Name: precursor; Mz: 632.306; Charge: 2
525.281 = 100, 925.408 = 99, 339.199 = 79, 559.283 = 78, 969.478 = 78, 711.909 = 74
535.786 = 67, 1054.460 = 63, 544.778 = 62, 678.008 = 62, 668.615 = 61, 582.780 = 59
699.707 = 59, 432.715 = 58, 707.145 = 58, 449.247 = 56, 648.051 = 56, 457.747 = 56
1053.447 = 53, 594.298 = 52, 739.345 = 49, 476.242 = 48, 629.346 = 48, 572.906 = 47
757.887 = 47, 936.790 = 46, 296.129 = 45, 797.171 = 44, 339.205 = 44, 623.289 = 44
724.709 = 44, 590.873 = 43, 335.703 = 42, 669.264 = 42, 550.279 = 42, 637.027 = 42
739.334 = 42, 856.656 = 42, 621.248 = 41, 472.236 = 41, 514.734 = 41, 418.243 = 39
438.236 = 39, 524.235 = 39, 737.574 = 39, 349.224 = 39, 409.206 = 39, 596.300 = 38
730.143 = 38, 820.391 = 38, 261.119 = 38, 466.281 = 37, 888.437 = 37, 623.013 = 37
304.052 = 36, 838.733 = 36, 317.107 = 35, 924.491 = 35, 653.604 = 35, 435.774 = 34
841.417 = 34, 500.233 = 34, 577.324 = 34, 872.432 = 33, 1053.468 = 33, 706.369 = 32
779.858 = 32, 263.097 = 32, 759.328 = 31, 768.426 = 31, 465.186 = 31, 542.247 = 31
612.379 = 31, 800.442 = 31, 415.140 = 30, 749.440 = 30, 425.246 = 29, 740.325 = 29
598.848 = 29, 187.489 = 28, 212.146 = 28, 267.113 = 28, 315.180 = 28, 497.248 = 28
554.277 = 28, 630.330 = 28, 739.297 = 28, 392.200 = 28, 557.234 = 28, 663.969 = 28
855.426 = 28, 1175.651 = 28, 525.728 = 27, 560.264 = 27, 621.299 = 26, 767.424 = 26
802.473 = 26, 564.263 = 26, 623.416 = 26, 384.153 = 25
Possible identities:
1. PLQWKNSDFE 90%
Molecular formula: C58H82N14O18 | Monoisotopic mass: 1262.5932 Da | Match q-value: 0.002
Ion assignments: 525.281 is b4+, 925.408 is y7+, 969.478 is b8+, 476.242 is b8-H2O++, 339.205 is b3+, 739.334 is y6+, 1053.468 is y8+, 767.424 is b6+

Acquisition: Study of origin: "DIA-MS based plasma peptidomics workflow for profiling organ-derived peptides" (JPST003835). Sampled organism(s): Mus musculus. Sample conditions: material: pancreas; extract: endogenous peptide extract. The spectra come from peptides that were not subjected to protease digestion. What were the spectra measured on? timsTOF HT.